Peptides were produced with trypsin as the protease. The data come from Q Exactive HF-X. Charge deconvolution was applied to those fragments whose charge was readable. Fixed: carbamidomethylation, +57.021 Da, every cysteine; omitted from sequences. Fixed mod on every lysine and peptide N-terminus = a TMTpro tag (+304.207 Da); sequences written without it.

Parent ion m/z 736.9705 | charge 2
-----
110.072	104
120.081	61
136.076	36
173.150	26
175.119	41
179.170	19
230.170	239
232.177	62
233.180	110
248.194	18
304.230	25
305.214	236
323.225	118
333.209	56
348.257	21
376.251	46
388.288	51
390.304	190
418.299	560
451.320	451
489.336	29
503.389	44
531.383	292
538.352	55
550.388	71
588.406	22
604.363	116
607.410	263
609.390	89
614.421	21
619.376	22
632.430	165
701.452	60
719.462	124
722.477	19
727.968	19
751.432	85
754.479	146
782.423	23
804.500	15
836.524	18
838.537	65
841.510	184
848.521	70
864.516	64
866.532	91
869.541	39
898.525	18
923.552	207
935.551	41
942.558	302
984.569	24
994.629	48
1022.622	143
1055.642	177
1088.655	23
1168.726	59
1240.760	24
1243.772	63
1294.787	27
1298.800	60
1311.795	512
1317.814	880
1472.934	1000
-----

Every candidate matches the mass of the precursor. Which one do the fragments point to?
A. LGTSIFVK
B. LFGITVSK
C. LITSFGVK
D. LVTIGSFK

The peptide is LITSFGVK (C). Matched b and y ions per candidate: 6 for A, 7 for B, 14 for C and 4 for D.

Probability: 0.99
Ion assignments: F immonium 120.081, whole tag 305.214, a1 390.304, b1 418.299, y1 451.320, a2 503.389, b2 531.383, y2 550.388, y3 607.410, b3-H2O 614.421, b3 632.430, b4-H2O 701.452, b4 719.462, parent-H2O 2+ 727.968, y4 754.479, a5 838.537, y5 841.510, b5-H2O 848.521, b5 866.532, b6 923.552, y6 942.558, a7 994.629, b7 1022.622, y7 1055.642, parent 1472.934